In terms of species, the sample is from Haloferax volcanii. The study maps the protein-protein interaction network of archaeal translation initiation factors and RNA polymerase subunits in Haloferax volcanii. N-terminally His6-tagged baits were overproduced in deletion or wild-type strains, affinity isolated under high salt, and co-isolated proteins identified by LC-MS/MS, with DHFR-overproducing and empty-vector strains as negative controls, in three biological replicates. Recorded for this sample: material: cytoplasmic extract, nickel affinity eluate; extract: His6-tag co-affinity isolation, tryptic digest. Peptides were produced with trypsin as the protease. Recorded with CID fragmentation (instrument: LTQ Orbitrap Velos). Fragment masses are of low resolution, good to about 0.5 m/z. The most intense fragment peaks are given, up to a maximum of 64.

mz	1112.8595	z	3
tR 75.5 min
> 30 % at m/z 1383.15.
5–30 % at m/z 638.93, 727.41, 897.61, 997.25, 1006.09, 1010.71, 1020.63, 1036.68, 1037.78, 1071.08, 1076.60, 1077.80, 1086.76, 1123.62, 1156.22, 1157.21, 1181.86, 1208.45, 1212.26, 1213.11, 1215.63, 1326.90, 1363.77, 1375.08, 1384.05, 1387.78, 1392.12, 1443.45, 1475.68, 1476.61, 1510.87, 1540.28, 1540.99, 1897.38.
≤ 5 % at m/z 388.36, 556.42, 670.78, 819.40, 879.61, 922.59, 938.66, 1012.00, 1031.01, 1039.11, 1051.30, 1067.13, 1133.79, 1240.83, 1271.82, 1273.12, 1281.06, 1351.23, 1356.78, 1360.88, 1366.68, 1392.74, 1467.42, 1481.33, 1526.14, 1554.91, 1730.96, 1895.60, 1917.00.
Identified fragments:
- 1036.68: y(10)
- 1006.09: y(19)^2
- 1212.26: y(23)^2
- 1383.15: y(26)^2
- 1475.68: y(28)^2
- 388.36: b(3)
- 1326.90: b(12)
- 1481.33: b(27)^2
- 819.40: y(8)-H2O
- 997.25: y(19)-H2O^2
- 1123.62: b(10)-NH3
- 1020.63: b(19)-H2O^2 or y(29)-H2O^3
Ranking:
1. MQQGQPMIILGEDSQRTSGQDAQSM(ox)NITAGK [85%]
2. something else [15%]
Modified residues: oxidation on M25 | Formula: C134H226N42O51S3 | Monoisotopic mass: 3335.5544 Da | Bond coverage: 6 of 30 | Taxon: Haloferax volcanii | Precursor neutral mass: 3335.557 Da | Residues whose order the peaks leave open: M1-Q3, G4-Q5, P6-I8, I9-E12, D13-D21, A22-I27, T28-K31